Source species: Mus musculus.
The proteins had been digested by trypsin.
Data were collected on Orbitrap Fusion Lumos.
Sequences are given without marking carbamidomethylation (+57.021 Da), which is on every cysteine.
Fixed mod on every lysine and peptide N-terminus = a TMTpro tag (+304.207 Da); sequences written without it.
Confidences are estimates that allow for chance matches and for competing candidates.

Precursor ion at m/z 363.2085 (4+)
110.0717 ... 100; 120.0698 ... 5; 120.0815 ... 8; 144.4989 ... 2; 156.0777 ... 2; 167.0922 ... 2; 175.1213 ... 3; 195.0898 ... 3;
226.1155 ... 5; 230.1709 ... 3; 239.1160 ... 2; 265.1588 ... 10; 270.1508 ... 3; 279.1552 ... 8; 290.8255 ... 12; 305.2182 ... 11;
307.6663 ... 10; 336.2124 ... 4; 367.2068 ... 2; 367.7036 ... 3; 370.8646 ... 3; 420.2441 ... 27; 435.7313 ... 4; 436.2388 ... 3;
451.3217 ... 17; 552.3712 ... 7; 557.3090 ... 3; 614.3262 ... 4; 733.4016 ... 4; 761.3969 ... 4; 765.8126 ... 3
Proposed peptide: DHGFHTK
How sure: near certain
Other contenders: none found
Modified residues: only the fixed ones; Molecular formula: C53[13C]14H102N14[15N]4O17; Mass error: +1.9 ppm; Matched intensity: 78%; Protein: Sacsin (Sacs, Q9JLC8); Taxon: Mus musculus; Residues whose order the peaks leave open: none
Ions assigned: H immonium (110.0717); F immonium (120.0815); int HG-CO (167.0922); int HG (195.0898); int HT (239.1160); b2-H2O(2+) (270.1508); b2(2+) (279.1552); intact tag (305.2182); b3(2+) (307.6663); y3-H2O(2+) (336.2124); b1 (420.2441); y1 (451.3217); y2 (552.3712); b2 (557.3090); b3 (614.3262); a4 (733.4016); b4 (761.3969)